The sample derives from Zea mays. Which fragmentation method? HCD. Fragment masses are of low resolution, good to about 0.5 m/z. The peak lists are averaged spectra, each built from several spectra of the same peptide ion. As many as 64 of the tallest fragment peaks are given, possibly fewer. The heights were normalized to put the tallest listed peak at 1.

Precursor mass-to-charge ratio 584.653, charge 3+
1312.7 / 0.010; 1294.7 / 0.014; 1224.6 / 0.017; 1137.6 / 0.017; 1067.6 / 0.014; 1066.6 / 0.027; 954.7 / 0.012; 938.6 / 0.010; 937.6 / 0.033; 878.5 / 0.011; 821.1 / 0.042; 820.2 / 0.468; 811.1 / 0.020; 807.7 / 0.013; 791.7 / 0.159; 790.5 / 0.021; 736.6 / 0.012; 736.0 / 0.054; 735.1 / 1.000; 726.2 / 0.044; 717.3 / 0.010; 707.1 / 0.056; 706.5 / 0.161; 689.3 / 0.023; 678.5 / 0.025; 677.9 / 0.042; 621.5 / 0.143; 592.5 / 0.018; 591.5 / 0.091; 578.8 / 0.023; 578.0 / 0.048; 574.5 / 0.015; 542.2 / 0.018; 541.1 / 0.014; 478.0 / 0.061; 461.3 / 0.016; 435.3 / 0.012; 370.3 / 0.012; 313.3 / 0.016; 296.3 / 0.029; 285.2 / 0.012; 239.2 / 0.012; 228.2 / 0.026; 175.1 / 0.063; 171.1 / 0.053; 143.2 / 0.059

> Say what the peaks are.
175.1 -> y1 +R, 591.5 -> y4 +IFR, 296.3 -> y4++, 478.0 -> y7++ +FTD, 578.0 -> y9++ +AE, 621.5 -> y10++ +S, 677.9 -> y11++ +L, 735.1 -> y13++ +GG, 791.7 -> y14++ +I, 820.2 -> y15++ +G, 171.1 -> b2 +LG, 689.3 -> y5-NH3, 790.5 -> y6-NH3, 937.6 -> y7-NH3, 1066.6 -> y8-NH3, 143.2 -> a2, 706.5 -> y5 or y12++, 592.5 -> y4 iso1, 938.6 -> y7-NH3 iso1, 1067.6 -> y8-NH3 iso1

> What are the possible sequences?
LGIGGLSAEFTDIFRR
Confidence: 99%

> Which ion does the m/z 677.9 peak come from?
The peak at m/z 677.9 is assigned to y11++, which represents the last 11 residues (LSAEFTDIFRR), charge 2+.